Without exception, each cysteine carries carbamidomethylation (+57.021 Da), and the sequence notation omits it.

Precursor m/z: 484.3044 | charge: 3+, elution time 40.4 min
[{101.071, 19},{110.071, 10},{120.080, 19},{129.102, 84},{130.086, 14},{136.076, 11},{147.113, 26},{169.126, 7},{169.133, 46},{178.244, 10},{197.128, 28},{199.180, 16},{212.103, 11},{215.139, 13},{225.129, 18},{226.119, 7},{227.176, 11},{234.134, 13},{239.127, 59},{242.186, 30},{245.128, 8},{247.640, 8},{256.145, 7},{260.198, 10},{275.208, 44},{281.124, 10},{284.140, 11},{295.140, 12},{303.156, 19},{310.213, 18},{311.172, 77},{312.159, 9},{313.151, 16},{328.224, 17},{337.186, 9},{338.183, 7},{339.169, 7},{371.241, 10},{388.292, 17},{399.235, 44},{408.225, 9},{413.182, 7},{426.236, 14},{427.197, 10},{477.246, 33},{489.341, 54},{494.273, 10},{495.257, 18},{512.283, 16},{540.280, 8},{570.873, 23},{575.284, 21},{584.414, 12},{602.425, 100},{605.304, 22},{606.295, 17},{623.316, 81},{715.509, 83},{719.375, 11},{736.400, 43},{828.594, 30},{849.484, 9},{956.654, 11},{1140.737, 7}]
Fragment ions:
- y1, 147.11
- y2, 275.21
- y3, 388.29
- y4, 489.34
- y5, 602.43
- y6, 715.51
- y7, 828.59
- y8, 956.65
- y10, 1140.74
- y10^2, 570.87
- b2, 197.13
- b3, 311.17
- b4, 408.23
- b5, 495.26
- b6, 623.32
- b7, 736.40
- b8, 849.48
- y1-H2O, 129.10
- y1-NH3, 130.09
- y5-H2O, 584.41
- b5-H2O, 477.25
- b6-H2O, 605.30
- b6-NH3, 606.30
- b7-NH3, 719.38
- a2, 169.13
- int. IL-CO, 199.18
- int. NP, 212.10
- int. LT, 215.14
- int. IL, 227.18
- int. LK, 242.19
- int. PSQ-H2O, 295.14
- int. LLT-H2O, 310.21
- int. PSQ, 313.15
- int. LLT, 328.22
- int. PSQI, 426.24
- int. NPSQ, 427.20
- Q immonium, 101.07
Assignment: PVNPSQILLTLKK (confident)
Modified residues: none
Mass error: -0.4 ppm
Explained intensity: 74%
Order taken from the database: P1-V2

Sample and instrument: This one is from Prevotella intermedia ATCC 25611 = DSM 20706. Recorded for this sample: strain: ATCC 25611; medium: brain-heart infusion and tryptic soy broth with hemin, vitamin K and cysteine; time: 24 h growth. Enzyme: trypsin. The data come from Orbitrap Fusion Lumos.